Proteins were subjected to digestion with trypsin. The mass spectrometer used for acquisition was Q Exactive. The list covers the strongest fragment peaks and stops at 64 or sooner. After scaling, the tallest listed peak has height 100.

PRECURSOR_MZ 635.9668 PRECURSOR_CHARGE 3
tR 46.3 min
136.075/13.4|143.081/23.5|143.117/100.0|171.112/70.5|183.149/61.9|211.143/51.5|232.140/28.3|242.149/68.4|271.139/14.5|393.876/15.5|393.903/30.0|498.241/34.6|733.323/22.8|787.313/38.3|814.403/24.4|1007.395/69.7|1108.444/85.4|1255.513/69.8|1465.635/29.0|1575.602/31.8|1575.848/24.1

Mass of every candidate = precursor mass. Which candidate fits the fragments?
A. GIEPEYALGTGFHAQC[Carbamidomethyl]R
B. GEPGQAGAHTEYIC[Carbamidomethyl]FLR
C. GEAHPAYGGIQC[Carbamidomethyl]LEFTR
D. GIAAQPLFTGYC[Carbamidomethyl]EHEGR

D fits best.

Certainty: confident
Peaks accounted for:
136.075 → imm Y
143.081 → int. AA
143.117 → a2
171.112 → b2
183.149 → int. PL-CO
211.143 → int. PL
232.140 → y2
242.149 → b3
271.139 → int. AAQ
498.241 → y4
733.323 → y12++
787.313 → y6
1007.395 → y8
1108.444 → y9
1255.513 → y10
1465.635 → y12